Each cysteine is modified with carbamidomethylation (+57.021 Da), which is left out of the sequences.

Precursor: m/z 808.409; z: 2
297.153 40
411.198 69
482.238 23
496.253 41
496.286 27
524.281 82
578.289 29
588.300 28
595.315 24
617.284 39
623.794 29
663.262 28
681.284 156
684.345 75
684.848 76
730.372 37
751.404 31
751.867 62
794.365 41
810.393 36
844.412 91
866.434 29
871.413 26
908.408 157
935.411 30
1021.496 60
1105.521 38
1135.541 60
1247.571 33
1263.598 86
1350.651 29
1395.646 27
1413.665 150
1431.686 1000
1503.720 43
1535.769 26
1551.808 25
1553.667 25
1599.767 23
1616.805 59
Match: LAPAQNINIDQM[Oxidation]SGK (prob. 99%)
PTMs: oxidation on M12; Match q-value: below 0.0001; Measured neutral mass: 1614.803 Da
Fragment assignments:
297.153: PAQ internal
411.198: PAQN internal
524.281: PAQNI internal
578.289: b6-NH3
595.315: b6
617.284: y6-CH4SO
623.794: y11-NH3(2+)
681.284: y6
730.372: y7-CH4SO
751.867: y14(2+)
794.365: y7
844.412: y8-CH4SO
908.408: y8
1021.496: y9
1135.541: y10
1263.598: y11
1395.646: b13-NH3
1413.665: y13-H2O
1431.686: y13

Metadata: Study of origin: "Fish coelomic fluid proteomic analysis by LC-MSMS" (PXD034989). Protease: trypsin. Data were collected on timsTOF Pro.